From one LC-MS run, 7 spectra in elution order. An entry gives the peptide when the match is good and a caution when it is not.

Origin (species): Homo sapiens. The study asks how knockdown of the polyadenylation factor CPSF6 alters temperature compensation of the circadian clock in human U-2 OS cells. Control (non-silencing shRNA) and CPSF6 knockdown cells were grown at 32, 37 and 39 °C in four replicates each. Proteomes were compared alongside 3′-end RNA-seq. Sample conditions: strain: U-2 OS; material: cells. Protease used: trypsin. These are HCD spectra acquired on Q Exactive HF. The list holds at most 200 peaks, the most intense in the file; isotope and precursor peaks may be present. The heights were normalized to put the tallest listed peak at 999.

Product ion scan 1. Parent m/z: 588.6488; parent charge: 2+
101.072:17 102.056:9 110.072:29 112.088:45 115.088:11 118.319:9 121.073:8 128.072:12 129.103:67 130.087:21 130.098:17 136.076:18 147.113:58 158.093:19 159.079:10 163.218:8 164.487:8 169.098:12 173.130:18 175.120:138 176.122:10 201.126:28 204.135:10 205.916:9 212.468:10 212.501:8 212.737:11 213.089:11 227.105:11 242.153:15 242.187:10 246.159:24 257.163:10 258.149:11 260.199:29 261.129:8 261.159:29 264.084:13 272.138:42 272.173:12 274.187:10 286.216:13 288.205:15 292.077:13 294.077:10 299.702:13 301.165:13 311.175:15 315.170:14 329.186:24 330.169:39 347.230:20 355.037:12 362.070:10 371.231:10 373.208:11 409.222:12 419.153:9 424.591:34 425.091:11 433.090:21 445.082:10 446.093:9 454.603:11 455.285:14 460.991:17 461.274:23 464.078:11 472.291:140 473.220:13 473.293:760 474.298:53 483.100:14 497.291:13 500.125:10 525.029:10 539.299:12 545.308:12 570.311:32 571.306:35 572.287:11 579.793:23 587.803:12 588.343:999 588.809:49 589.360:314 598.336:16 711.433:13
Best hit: no peptide assigned

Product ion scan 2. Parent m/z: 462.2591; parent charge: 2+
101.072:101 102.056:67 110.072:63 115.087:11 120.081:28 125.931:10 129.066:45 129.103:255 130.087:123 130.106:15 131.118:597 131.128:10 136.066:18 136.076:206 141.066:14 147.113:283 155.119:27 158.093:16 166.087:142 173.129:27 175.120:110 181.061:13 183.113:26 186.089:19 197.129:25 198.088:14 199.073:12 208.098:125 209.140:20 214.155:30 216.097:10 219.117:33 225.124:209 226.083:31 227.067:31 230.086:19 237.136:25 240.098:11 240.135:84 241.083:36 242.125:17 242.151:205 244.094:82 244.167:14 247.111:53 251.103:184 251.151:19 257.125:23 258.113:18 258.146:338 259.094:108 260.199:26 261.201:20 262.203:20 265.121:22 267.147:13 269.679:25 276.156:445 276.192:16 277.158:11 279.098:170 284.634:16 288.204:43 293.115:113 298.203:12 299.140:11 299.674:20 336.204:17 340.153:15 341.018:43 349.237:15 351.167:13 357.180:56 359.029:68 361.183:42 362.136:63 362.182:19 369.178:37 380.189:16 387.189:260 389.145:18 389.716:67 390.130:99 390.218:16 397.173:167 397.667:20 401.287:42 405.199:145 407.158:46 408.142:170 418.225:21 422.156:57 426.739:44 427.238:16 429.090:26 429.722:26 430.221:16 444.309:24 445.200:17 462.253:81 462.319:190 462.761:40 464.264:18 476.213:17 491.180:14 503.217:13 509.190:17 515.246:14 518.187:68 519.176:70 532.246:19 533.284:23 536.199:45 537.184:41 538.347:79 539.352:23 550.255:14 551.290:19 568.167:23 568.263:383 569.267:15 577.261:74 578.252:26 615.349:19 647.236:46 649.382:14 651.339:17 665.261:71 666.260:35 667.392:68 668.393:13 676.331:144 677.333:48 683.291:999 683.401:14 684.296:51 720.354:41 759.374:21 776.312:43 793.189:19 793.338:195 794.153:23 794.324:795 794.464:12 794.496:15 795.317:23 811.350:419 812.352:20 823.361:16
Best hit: AGQEHLLR, 85%
Assignments:
101.072,a2
102.056,immonium E
110.072,immonium H
129.066,b2
158.093,y1-NH3
175.120,y1
240.098,b3-NH3
257.125,b3
269.679,y4++
288.204,y2
389.716,y6-NH3++
390.218,y6-NH3++ 13C
401.287,y3
418.225,y7-NH3++
426.739,y7++
427.238,y7++ 13C
538.347,y4
539.352,y4 13C
649.382,y5-H2O
667.392,y5
668.393,y5 13C

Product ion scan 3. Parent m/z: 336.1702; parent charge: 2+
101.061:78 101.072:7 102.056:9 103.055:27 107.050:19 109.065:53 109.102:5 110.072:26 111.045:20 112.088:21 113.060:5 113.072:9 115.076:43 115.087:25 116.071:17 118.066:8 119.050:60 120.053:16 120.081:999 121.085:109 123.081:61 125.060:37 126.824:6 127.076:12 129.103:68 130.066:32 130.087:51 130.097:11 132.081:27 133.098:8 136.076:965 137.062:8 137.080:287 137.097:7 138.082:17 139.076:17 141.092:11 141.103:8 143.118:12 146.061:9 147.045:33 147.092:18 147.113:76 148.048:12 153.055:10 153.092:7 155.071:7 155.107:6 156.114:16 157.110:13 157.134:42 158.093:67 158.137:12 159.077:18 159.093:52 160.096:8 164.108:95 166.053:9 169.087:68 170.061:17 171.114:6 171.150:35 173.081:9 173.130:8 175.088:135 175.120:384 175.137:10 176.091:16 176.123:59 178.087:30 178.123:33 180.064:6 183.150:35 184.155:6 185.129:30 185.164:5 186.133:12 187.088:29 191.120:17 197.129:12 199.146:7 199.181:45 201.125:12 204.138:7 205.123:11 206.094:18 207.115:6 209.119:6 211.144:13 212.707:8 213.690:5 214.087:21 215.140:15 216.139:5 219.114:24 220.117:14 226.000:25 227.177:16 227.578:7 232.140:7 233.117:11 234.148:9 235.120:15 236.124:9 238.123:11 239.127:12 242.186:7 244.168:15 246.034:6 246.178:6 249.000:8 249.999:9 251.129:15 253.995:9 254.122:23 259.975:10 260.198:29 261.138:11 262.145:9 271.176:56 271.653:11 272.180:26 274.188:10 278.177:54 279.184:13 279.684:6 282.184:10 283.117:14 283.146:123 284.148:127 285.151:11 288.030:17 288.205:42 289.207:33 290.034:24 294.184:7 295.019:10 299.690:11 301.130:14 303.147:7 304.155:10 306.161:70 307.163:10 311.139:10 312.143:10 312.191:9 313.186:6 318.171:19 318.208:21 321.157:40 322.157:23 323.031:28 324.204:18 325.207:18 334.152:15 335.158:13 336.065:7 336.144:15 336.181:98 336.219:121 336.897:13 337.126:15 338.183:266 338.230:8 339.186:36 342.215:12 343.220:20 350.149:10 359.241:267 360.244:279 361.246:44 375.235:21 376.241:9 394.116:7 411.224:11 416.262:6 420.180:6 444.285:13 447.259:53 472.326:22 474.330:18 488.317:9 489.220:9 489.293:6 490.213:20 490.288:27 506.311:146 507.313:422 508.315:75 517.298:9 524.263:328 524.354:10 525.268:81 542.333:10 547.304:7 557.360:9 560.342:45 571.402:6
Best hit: not identified

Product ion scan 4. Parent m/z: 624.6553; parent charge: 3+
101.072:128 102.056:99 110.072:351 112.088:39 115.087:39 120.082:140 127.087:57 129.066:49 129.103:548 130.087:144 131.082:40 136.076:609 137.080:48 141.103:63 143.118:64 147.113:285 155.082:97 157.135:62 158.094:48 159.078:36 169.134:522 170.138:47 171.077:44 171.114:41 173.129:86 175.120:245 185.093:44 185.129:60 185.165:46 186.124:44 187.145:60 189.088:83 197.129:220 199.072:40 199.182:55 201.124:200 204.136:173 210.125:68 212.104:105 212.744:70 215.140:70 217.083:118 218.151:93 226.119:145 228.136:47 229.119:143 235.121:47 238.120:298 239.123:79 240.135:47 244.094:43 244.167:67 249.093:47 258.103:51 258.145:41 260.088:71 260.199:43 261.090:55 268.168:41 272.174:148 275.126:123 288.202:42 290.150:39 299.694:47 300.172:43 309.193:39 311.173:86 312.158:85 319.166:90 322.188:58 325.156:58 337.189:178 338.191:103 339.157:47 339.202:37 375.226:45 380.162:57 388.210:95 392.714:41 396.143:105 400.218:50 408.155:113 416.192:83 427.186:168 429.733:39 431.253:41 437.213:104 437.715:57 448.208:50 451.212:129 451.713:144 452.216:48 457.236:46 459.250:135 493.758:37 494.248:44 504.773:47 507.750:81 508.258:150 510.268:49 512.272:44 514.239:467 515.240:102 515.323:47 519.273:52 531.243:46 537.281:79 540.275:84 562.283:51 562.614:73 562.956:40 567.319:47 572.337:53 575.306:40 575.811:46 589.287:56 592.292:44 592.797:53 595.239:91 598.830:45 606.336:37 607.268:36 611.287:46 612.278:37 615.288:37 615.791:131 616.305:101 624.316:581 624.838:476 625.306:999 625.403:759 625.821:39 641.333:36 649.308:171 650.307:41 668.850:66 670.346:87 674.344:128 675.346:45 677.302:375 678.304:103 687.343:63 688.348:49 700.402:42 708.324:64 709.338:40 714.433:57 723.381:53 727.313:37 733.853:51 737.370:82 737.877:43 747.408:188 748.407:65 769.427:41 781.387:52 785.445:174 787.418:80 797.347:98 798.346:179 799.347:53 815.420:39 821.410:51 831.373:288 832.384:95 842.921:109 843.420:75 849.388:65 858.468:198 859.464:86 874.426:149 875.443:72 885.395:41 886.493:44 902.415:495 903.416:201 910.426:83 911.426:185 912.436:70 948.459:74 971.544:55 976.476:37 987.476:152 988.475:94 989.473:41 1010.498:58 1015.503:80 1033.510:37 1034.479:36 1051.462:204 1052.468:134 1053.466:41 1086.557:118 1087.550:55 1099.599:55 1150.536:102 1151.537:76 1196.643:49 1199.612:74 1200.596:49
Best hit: no peptide assigned

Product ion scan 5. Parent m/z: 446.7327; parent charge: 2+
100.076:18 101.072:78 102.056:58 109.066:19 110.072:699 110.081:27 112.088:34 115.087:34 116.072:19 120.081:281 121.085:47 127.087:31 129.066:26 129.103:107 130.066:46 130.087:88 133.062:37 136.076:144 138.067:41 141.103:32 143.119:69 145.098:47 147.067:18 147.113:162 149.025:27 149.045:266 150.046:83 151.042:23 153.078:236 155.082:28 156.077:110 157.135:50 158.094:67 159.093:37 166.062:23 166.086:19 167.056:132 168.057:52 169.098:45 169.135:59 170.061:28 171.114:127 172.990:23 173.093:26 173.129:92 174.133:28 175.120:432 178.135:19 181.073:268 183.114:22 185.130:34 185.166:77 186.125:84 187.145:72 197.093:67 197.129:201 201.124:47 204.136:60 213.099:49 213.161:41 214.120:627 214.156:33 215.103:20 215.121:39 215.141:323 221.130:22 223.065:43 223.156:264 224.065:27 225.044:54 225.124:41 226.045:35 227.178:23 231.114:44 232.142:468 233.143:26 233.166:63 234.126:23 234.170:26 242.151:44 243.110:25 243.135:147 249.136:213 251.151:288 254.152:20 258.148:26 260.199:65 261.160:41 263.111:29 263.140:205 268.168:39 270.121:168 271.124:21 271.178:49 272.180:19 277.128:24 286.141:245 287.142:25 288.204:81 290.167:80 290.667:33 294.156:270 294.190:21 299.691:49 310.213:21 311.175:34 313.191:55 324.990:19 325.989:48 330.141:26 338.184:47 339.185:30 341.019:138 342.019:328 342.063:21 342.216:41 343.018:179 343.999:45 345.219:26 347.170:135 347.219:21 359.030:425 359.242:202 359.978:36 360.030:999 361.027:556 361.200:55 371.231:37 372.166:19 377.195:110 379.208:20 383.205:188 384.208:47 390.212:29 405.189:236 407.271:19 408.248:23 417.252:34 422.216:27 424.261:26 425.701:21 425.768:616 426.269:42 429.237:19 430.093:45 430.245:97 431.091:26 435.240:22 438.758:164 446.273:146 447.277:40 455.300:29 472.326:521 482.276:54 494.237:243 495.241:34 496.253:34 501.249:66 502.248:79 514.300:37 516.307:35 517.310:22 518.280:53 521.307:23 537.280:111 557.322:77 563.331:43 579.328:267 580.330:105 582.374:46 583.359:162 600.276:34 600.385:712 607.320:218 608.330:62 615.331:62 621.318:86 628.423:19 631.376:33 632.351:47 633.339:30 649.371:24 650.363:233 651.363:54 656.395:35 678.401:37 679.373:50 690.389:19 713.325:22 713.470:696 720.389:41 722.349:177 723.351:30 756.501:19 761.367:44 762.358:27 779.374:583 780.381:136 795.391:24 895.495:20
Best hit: no peptide assigned

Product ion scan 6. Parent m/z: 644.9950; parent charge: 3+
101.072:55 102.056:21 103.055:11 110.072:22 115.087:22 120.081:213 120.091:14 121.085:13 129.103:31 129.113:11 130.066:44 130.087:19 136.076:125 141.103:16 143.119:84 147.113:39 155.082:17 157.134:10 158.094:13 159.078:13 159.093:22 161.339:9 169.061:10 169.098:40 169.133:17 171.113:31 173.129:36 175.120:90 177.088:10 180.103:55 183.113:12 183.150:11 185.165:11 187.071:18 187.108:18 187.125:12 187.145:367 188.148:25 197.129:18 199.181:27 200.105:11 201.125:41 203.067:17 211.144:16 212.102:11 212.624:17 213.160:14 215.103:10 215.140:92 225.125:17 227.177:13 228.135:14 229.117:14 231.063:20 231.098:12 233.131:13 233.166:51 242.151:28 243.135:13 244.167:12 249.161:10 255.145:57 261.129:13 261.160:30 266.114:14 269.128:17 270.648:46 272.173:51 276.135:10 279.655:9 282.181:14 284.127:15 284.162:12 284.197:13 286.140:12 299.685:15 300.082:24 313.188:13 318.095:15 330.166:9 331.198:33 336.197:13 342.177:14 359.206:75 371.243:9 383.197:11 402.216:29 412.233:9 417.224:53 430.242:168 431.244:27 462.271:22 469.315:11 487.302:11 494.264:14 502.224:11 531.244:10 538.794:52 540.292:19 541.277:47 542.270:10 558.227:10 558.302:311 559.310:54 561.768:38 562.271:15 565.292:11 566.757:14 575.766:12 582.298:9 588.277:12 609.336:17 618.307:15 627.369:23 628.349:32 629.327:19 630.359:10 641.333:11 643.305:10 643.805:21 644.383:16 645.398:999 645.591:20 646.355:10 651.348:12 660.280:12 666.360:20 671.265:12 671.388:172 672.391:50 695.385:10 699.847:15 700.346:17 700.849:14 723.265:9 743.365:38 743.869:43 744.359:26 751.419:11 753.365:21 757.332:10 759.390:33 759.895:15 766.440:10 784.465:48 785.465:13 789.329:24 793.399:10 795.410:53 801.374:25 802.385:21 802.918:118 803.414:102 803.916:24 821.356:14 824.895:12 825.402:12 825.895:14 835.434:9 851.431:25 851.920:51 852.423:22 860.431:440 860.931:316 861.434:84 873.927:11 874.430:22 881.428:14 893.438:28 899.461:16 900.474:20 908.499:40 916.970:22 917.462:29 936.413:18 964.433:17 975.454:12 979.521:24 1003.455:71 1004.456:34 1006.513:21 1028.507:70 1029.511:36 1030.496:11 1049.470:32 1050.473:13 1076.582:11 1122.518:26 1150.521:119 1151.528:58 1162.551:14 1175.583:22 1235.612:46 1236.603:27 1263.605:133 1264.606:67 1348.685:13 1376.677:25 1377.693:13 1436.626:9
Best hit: unknown
Some peaks fit a peptide that may have been co-isolated: TLDSWRDEFLIQASPR [z=3] - y1 175.120, b2 215.140, y2 272.173, b3 330.166, y3 359.206, y4 430.242, y5 558.302, y6 671.388, y7 784.465, b9 1150.521, b10 1263.605, b11 1376.677

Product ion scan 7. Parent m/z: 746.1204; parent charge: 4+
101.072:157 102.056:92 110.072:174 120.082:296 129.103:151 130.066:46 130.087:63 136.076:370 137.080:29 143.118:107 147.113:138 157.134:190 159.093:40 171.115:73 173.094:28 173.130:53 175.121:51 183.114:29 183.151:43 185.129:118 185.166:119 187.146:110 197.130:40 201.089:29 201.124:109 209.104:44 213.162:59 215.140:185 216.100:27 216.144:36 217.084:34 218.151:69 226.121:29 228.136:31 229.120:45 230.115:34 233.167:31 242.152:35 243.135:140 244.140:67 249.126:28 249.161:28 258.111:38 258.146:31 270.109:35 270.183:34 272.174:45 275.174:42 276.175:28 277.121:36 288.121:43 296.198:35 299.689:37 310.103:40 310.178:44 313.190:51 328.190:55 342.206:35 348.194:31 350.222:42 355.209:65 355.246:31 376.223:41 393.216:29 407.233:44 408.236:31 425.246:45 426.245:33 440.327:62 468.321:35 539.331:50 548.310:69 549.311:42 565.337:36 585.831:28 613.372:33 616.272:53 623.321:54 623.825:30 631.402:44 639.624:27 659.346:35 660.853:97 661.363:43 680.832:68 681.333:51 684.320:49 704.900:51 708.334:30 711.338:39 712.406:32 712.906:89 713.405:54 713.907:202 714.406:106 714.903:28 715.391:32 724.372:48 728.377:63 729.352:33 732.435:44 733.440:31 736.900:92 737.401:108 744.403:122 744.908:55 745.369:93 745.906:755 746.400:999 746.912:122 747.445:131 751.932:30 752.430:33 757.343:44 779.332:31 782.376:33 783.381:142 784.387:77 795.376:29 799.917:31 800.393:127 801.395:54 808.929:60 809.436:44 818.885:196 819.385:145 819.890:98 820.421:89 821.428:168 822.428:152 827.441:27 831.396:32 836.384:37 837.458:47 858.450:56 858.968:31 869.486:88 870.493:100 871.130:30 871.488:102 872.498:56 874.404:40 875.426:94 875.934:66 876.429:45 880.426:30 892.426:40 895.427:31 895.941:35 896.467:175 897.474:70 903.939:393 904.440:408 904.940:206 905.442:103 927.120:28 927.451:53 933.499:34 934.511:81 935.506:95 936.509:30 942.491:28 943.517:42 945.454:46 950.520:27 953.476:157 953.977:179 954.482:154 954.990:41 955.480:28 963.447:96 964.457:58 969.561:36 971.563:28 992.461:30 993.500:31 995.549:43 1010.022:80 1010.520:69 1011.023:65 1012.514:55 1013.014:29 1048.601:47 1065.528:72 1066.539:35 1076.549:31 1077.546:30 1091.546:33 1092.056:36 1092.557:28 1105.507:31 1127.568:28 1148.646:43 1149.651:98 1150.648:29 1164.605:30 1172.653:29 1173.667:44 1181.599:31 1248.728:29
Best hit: unknown